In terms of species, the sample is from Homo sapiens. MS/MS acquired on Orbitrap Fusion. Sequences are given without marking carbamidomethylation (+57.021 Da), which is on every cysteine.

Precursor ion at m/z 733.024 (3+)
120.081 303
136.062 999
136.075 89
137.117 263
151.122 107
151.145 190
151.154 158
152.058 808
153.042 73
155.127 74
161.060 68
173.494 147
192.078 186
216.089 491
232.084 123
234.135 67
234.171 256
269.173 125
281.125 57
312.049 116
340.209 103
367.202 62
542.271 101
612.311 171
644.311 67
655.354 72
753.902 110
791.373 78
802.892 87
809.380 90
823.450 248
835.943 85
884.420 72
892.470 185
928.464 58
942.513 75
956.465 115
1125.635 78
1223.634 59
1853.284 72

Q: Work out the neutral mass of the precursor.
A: From (m/z − 1.00728) × 3 we get 2196.050 Da.

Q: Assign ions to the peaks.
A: 120.081 Imm-F; 136.075 Imm-Y; 137.117 y1-H2O; 155.127 y1; 269.173 y2; 340.209 y3; 542.271 y5; 612.311 y11(2+); 655.354 y6; 753.902 y14-H3PO4(2+); 802.892 y14(2+); 809.380 b7-H2O; 823.450 y8; 884.420 y15(2+); 892.470 y9-H3PO4; 942.513 y17-H3PO4(2+); 956.465 b8-H2O; 1125.635 y11-H3PO4; 1223.634 y11

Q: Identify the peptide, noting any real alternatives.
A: QSTLYSFFPK[Label:13C(6)15N(2)]S[Phospho]PALSDANK[Label:13C(6)15N(2)]
Match confidence: 0.99
Close rivals: n/a